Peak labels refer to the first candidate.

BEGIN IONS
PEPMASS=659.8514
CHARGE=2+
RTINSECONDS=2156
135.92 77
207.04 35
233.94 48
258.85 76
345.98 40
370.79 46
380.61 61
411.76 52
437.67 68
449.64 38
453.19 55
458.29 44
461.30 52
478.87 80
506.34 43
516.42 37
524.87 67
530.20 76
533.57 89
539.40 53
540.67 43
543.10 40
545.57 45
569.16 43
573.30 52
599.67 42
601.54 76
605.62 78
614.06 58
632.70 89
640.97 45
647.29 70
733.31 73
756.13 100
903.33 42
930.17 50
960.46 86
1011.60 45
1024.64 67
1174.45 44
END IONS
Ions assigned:
  233.94 y2 +SK
  647.29 y5 +REQ
  380.61 y6^2 +I
  960.46 y8 +VT
  530.20 y9^2 +V
  1174.45 y10 +D
  458.29 b5
Candidates, best first: {"SGDVVTIREQSK": "very strong, 99%"}
Chemical formula: C54H95N17O21 | Monoisotopic mass: 1317.6888 Da | Precursor mass error: -0.5 ppm | Share of listed intensity explained: 18% | Bonds covered: 7 of 11 | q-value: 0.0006 | From protein: Small ribosomal subunit protein uS4 (rpsD, Q0K644) | Organism: Cupriavidus necator

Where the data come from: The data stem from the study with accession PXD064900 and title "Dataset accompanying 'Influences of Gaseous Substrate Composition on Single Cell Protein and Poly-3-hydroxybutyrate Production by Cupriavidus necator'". The analysed material came from Cupriavidus necator H16. Cell lysis and trypsin digestion by pressure cycling; nanoLC 240 min on Ultimate 3000 with Orbitrap Fusion Lumos, data-dependent OT-IT acquisition; label-free quantification in Proteome Discoverer. Sample conditions: strain: H16 (ATCC 17699); material: cell pellet; medium: defined minimal medium DSM 55 modified. Enzyme used for proteolysis: trypsin. The data come from Orbitrap Fusion Lumos. Fragment tolerance: 0.5 m/z.